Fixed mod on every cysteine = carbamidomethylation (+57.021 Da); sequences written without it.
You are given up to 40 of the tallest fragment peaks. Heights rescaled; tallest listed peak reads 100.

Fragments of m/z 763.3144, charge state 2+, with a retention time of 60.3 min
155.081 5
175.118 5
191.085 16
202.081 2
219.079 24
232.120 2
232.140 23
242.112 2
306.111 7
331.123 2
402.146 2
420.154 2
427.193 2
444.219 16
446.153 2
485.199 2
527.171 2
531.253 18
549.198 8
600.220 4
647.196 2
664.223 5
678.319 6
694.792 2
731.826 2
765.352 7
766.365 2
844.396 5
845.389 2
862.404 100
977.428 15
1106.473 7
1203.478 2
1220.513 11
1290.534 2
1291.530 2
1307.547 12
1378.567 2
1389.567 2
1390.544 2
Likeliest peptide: M[Oxidation]ASNEDPSFSPDGR, 75%; or MSSNEDPSFSPDGR, 25%
Neutral mass: 1524.614 Da
Peak labels for the first candidate: 155.081 (b2-CH4SO) | 175.118 (y1) | 191.085 (a2) | 202.081 (int. SN) | 219.079 (b2) | 232.140 (y2) | 242.112 (b3-CH4SO) | 306.111 (b3) | 331.123 (int. SNE) | 402.146 (b4-H2O) | 420.154 (b4) | 427.193 (y4-NH3) | 444.219 (y4) | 446.153 (int. SNED) | 485.199 (b5-CH4SO) | 531.253 (y5) | 549.198 (b5) | 647.196 (b6-NH3) | 664.223 (b6) | 678.319 (y6) | 765.352 (y7) | 844.396 (y8-H2O) | 862.404 (y8) | 977.428 (y9) | 1106.473 (y10) | 1203.478 (y11-NH3) | 1220.513 (y11) | 1307.547 (y12)

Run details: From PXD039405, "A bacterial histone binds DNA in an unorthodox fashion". Proteins were subjected to digestion with trypsin. The experiment used HCD for fragmentation.